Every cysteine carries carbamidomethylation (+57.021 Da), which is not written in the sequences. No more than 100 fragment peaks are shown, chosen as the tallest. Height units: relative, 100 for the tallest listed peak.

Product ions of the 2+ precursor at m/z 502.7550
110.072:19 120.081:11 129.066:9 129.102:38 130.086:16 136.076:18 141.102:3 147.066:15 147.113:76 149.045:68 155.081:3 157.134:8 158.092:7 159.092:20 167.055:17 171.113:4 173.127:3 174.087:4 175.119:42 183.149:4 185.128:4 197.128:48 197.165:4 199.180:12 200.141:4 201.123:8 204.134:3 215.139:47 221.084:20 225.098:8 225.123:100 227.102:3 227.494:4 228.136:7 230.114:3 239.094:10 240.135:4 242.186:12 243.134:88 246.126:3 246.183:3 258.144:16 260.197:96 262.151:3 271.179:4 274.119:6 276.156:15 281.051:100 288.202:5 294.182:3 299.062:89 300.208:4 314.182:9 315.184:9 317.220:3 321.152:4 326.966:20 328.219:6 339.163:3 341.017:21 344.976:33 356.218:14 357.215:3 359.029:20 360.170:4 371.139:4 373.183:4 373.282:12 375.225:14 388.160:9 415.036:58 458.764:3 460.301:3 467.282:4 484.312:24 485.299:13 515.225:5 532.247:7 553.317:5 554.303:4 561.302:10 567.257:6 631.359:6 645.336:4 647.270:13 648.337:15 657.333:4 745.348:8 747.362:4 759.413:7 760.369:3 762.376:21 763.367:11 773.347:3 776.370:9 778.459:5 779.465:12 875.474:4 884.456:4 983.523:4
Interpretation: EINSWVEK - very strong, 99%
Intensity explained: 32%
Backbone bonds with an ion: 6 of 7
Species: Bos taurus
Precursor neutral mass: 1003.495 Da
Order taken from the database: E1-I2
Assigned peaks: b2-H2O at 225.123, b2 at 243.134, y1 at 147.113, a2 at 215.139, y1-H2O at 129.102, y6 at 762.376, Imm-W at 159.092, y2-H2O at 258.144, y1-NH3 at 130.086, y5 at 648.337, y2 at 276.156, y3 at 375.225, y4 at 561.302, int(NSW) at 388.160, y6-NH3 at 745.348, y6-NH3(2+) at 373.183, b3-H2O at 339.163, y3-H2O at 357.215

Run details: The sample was taken from Bos taurus. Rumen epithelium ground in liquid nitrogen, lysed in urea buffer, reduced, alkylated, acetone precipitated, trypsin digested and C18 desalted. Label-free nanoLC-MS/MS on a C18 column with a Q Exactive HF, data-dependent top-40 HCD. Recorded for this sample: strain: Holstein; material: rumen epithelium. Protease: trypsin. Fragmentation was carried out by HCD, with Q Exactive HF as the instrument.